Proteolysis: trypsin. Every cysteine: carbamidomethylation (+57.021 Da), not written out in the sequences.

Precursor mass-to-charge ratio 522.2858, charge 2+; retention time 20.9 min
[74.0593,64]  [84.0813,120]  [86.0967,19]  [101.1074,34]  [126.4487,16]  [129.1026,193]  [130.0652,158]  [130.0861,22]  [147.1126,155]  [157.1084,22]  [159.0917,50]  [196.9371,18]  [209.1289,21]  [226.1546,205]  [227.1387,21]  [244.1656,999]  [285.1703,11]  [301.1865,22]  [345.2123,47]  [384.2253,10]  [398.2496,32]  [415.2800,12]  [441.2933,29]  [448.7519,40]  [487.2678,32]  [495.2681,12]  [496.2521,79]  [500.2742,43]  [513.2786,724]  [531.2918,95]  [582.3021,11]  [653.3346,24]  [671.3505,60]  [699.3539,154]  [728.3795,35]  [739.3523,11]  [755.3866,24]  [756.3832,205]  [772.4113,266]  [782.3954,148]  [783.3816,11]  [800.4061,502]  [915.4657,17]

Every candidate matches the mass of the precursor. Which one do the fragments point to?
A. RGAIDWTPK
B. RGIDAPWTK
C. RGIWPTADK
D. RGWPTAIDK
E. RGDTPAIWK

Candidate A, RGAIDWTPK. Matching the b and y ions to the spectrum gives 9 for A, 3 for B, 1 for C, 1 for D and 1 for E.

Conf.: 99%
Assignments: 244.1656: y2, 513.2786: b5, 800.4061: b7, 772.4113: a7, 226.1546: y2-H2O, 129.1026: y1-H2O, 147.1126: y1, 699.3539: b6, 782.3954: b7-H2O, 84.0813: imm K-NH3, 531.2918: y4, 496.2521: b5-NH3, 74.0593: imm T, 159.0917: imm W, 345.2123: y3, 101.1074: imm K, 398.2496: b4, 130.0861: y1-NH3, 227.1387: y2-NH3, 86.0967: imm L/I, 495.2681: b5-H2O, 783.3816: b7-NH3, 285.1703: b3